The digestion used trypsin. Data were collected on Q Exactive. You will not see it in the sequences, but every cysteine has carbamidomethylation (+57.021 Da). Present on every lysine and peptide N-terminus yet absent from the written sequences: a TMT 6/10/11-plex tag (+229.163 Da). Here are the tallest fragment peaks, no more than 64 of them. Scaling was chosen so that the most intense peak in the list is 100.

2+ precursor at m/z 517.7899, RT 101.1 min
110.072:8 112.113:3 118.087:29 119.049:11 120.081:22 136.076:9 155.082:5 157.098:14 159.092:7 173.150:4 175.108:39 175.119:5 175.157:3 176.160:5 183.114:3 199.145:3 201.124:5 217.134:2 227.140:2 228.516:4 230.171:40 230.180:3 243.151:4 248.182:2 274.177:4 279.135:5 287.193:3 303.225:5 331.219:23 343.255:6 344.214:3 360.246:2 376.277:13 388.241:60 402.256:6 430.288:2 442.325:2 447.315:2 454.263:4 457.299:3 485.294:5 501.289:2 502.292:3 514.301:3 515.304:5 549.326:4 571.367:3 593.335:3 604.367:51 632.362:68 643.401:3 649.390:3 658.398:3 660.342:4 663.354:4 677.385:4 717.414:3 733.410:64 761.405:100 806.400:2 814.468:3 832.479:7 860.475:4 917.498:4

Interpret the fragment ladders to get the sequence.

Precursor record: m/z 517.7899 | charge 2+ | neutral mass 1033.565 Da.

y ladder as read from the C-terminus, with water plus a proton (19.018) as the base:
y1 118.087: +99.069 = V
y2 175.108: +57.021 = G
y3 274.177: +99.069 = V
Step from the final y ion to the whole peptide (MH+): 760.40 = a stretch of undetermined residues

From the N-terminus, the b series, with one proton (1.007) as its origin:
b1 331.219: +330.212 = T with the terminal +229.16
b2 388.241: +57.022 = G
b3 485.294: +97.053 = P
b4 632.362: +147.068 = F
b5 761.405: +129.043 = E
b6 860.475: +99.070 = V
b7 917.498: +57.023 = G
What is left from the last b ion to MH+ less water: 99.06 = V

The sequence assigned to this spectrum is TGPFEVGV, and its computed mass is 1033.565 Da.

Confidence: 0.99
Fragment annotation:
761.405 b5
632.362 b4
733.410 a5
388.241 b2
604.367 a4
230.171 intact tag
175.108 y2
118.087 y1
331.219 b1
120.081 immonium F
157.098 y2-18
832.479 a6
303.225 a1
155.082 internal-GP
485.294 b3
860.475 b6
274.177 y3
917.498 b7
457.299 a3
360.246 a2